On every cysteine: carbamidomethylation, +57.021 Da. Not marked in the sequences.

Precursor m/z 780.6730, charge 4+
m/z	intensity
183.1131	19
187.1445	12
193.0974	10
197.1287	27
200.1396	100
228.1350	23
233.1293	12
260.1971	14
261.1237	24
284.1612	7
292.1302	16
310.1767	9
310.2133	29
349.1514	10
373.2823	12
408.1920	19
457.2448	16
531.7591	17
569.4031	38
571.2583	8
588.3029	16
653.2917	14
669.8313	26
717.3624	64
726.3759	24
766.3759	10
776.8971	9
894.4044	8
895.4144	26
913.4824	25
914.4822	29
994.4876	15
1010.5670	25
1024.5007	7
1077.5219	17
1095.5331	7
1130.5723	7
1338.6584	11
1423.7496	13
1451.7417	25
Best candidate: NIFGYQYTIPTHQGRGAEQIYIPVLIK (60%)
Observed mass: 3118.663 Da
Peak identities: 187.1445 -> y3++ | 200.1396 -> a2 | 228.1350 -> b2 | 260.1971 -> y2 | 310.2133 -> internal-IPV | 349.1514 -> internal-GYQ | 373.2823 -> y3 | 569.4031 -> y5 | 1010.5670 -> y18++
Probably co-isolated: AIDDHTLEVTLSEPVPYFYK (3+, m/z 779.73): 310.1767 -> y2 | 457.2448 -> y3 | 653.2917 -> b6 | 717.3624 -> y5 | 766.3759 -> b7 | 895.4144 -> b8 | 913.4824 -> y7 | 994.4876 -> b9 | 1095.5331 -> b10

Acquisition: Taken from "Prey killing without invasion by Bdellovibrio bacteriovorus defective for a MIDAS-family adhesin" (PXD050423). Sample conditions: organism: Escherichia coli prey with Bdellovibrio bacteriovorus predator; strain: B. bacteriovorus HD100 Δbd0875 on E. coli S17-1; material: empty bdelloplasts enriched by Percoll gradient; genotype: predator deletion of bd0875 (MIDAS adhesin). Proteolytic enzyme: trypsin. Instrument = Q Exactive; fragmentation = HCD.